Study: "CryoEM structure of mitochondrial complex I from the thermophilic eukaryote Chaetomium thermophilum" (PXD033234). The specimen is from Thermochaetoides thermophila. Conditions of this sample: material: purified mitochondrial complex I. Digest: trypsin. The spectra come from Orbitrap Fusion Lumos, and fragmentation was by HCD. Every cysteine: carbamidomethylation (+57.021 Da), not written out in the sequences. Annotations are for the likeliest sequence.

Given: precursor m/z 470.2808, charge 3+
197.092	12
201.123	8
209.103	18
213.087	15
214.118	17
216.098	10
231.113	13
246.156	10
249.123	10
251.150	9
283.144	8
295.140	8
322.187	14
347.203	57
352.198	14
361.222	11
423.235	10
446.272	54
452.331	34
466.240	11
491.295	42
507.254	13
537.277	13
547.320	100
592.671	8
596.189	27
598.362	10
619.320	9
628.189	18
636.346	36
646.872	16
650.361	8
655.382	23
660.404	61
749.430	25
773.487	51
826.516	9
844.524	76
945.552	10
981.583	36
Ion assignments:
b2-NH3 197.092
internal TV 201.123
internal HA 209.103
b2 214.118
internal NT 216.098
y2 246.156
internal LH 251.150
internal LHA 322.187
y3 347.203
internal TLH 352.198
internal TLHA 423.235
y4 446.272
internal NTLH 466.240
y9²⁺ 491.295
y5 547.320
y11²⁺ 598.362
b6-NH3 619.320
b6 636.346
y12-NH3²⁺ 646.872
y12²⁺ 655.382
y6 660.404
b7 749.430
y7 773.487
y8-H2O 826.516
y8 844.524
b9-H2O 945.552
y9 981.583
Best hit: VNTLHAILTVTAR
Confidence in the match: 0.99
Formula: C62H109N19O18; Backbone bonds with an ion: 10 of 12; Protein match: Glutathione S-transferase-like protein (CTHT_0066360, G0SGH6); Position in protein: 24-36; Species: Chaetomium thermophilum; Observed mass: 1407.821 Da; Residues the ladder does not order: T3-L4, A12-R13